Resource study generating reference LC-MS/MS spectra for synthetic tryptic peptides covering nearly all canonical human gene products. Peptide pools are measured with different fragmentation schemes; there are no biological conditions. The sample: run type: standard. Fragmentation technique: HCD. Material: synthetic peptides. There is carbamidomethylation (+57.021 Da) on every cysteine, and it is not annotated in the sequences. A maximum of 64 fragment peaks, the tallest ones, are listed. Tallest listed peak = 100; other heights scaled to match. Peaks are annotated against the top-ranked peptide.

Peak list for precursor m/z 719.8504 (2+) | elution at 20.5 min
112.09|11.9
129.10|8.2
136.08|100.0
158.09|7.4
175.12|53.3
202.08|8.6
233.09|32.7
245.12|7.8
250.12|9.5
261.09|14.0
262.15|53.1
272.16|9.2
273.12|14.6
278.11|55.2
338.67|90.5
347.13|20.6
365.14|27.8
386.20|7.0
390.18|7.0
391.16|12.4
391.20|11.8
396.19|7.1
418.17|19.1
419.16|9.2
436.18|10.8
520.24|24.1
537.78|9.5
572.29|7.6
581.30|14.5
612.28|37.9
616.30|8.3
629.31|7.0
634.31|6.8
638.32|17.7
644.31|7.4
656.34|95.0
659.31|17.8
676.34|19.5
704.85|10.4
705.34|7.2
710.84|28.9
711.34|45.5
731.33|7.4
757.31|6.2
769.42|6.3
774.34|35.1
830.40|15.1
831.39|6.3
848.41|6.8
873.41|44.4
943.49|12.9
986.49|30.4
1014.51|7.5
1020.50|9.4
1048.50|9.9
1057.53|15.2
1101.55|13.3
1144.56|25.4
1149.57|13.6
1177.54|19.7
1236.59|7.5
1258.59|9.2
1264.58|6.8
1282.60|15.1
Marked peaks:
175.12,y1
262.15,y2
391.20,y3
520.24,y4
676.34,y5
396.19,y6++
537.78,y9++
581.30,y10++
638.32,y11++
278.11,b2
365.14,b3
436.18,b4
1048.50,b9
1177.54,b10
1264.58,b11
158.09,y1-NH3
245.12,y2-NH3
659.31,y5-NH3
774.34,y6-NH3
873.41,y7-NH3
986.49,y8-NH3
1057.53,y9-NH3
1144.56,y10-NH3
572.29,y10-H2O++
1258.59,y11-NH3
629.31,y11-H2O++
261.09,b2-NH3
347.13,b3-H2O
418.17,b4-H2O
419.16,b4-NH3
250.12,a2
1020.50,a9
1236.59,a11
710.84,p-H2O++
711.34,p-NH3++
202.08,internal NS
272.16,internal SAL
273.12,internal NSA
386.20,internal NSAL
112.09,imm. R-NH3
136.08,imm. Y
ID: YNSALVDREESR (high, 99%)
Mods: none; Calculated monoisotopic mass: 1437.6848 Da; Intensity explained: 67%; Bond coverage: 10 of 11